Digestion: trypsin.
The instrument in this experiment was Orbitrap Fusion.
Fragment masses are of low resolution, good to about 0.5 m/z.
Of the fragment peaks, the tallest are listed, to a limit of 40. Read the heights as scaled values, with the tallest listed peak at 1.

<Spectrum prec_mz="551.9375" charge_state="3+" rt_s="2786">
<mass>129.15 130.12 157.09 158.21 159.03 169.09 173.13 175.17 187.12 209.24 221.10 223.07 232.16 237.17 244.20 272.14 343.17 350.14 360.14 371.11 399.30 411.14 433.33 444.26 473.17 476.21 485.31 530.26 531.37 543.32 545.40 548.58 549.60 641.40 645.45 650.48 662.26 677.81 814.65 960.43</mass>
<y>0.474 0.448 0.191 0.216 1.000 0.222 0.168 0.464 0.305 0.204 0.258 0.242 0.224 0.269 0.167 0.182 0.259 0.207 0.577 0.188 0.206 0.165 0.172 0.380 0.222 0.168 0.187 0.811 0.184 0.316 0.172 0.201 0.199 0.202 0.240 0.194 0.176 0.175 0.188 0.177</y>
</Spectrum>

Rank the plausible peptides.
VGVVHTDDWDGIGQR [99%]

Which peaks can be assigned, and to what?
129.15 -> a2; 157.09 -> b2; 159.03 -> Imm-W; 175.17 -> y1; 237.17 -> y4++; 343.17 -> y3-NH3; 360.14 -> y3; 473.17 -> y4; 530.26 -> y5; 641.40 -> y11-H2O++; 645.45 -> y6; 650.48 -> y11++